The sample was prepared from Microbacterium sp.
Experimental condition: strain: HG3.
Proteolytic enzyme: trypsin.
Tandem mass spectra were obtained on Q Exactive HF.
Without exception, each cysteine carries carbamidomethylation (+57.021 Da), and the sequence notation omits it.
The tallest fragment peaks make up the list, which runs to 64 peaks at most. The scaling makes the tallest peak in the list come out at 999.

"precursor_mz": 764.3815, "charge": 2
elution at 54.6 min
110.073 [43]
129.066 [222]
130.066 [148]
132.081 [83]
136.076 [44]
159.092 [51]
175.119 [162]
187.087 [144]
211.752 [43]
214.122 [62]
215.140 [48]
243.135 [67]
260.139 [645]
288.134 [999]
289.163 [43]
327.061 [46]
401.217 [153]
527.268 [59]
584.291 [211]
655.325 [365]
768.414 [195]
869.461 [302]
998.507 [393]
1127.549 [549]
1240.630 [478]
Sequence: TWLEETLAGHTNR (prob. 99%)
Formula: C66H102N20O22 | Calculated mass: 1526.7478 Da | Precursor mass error: +0.5 ppm | Share of listed intensity explained: 90% | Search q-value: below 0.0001
Peak annotations: 288.134 is b2 | 260.139 is a2 | 1127.549 is y10 | 1240.630 is y11 | 998.507 is y9 | 655.325 is y6 | 869.461 is y8 | 129.066 is int(AG) | 584.291 is y5 | 768.414 is y7 | 175.119 is y1 | 401.217 is b3 | 243.135 is int(LE) | 527.268 is y4 | 159.092 is immonium W | 215.140 is int(TL) | 110.073 is immonium H | 289.163 is y2